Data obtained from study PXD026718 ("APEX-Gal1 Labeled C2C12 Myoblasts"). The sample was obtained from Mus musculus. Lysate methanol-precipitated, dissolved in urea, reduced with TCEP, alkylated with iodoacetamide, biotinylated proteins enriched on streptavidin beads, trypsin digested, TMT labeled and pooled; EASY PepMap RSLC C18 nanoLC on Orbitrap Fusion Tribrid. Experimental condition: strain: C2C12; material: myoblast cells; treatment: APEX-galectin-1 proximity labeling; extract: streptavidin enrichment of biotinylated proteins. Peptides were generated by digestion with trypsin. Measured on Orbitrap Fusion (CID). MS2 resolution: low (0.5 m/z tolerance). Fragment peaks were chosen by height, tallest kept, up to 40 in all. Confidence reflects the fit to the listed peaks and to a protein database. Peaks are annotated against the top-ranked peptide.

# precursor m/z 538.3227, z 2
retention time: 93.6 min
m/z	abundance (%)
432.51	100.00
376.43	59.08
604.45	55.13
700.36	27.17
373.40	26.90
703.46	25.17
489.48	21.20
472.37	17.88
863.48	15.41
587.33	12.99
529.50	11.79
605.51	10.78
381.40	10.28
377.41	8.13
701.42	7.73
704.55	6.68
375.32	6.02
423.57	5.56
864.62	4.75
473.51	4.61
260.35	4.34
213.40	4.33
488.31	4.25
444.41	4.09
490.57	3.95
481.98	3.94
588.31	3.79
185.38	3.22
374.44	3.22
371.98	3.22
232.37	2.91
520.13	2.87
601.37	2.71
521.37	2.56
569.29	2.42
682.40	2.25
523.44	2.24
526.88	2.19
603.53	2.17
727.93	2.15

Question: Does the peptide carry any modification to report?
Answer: Yes, carbamidomethylation on C3 and a TMT 6/10/11-plex tag on K7.

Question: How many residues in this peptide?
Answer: Residue count: 7.

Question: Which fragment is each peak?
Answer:
185.38	a2
213.40	b2
373.40	b3
374.44	b3 iso1
376.43	y1
377.41	y1 iso1
432.51	y5++
444.41	a4
472.37	b4
473.51	b4 iso1
481.98	y6++
489.48	y2
490.57	y2 iso1
529.50	prec-H2O++
569.29	b5-H2O
587.33	b5
588.31	b5 iso1
604.45	y3
605.51	y3 iso1
682.40	b6-H2O
700.36	b6
701.42	b6 iso1
703.46	y4
704.55	y4 iso1
863.48	y5
864.62	y5 iso1

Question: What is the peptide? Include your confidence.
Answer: LVC[Carbamidomethyl]VDIK[TMT6plex]
Posterior probability: 0.99
Could also be: none

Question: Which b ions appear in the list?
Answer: b2, b3, b4, b5 and b6.

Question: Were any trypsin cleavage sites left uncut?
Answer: No.

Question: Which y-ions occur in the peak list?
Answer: y1, y2, y3, y4, y5 and y6.

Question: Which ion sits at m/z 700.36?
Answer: m/z 700.36 is identified as b6, representing the first 6 residues (LVCVDI), charge 1+.